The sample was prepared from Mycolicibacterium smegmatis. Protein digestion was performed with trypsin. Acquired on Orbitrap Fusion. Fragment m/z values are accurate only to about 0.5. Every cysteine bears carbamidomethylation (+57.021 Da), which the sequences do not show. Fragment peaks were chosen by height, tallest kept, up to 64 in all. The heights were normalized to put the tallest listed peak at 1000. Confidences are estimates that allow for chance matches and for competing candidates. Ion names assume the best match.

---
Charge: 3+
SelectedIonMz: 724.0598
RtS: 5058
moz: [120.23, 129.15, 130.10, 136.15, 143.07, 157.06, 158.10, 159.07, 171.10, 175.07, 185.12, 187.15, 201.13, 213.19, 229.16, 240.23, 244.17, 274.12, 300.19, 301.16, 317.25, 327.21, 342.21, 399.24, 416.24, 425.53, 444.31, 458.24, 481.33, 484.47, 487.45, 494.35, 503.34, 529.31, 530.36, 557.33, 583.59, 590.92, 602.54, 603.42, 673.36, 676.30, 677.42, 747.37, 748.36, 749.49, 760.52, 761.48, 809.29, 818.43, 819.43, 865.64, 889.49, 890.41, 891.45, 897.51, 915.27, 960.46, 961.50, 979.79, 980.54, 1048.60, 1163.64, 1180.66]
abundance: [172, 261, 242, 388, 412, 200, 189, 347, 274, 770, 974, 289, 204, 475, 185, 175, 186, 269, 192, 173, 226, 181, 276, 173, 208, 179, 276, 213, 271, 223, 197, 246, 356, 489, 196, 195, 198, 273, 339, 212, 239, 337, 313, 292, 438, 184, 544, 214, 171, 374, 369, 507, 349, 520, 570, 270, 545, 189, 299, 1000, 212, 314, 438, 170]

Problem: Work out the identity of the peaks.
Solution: 175.07: y1 +R; 317.25: y3 +AA; 503.34: y5 +VS; 602.54: y6 +V; 673.36: y7 +A; 760.52: y8 +S; 891.45: y9 +M; 865.64: y18++; 915.27: y19++ +V; 979.79: y20++ +E; 213.19: b2 +VI; 342.21: b3 +E; 1180.66: b12; 590.92: b12++; 157.06: y1-H2O; 229.16: y2-NH3; 300.19: y3-NH3; 889.49: b9-H2O; 185.12: a2; 761.48: y8 isotope

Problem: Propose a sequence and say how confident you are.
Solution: VIEVGGRPVSDAVMSAVVSAAR (prob. 98%)

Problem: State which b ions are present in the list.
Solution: b2, b3 and b12.

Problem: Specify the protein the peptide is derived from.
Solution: UDP-N-acetylmuramoylalanine--D-glutamate ligase (murD, A0R018), residues 432 to 453.

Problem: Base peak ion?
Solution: That's y20++ at m/z 979.79, in other words the last 20 residues (EVGGRPVSDAVMSAVVSAAR), charge 2+.

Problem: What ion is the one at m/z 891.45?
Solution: Assignment for m/z 891.45: y9, i.e. the last 9 residues (MSAVVSAAR), charge 1+.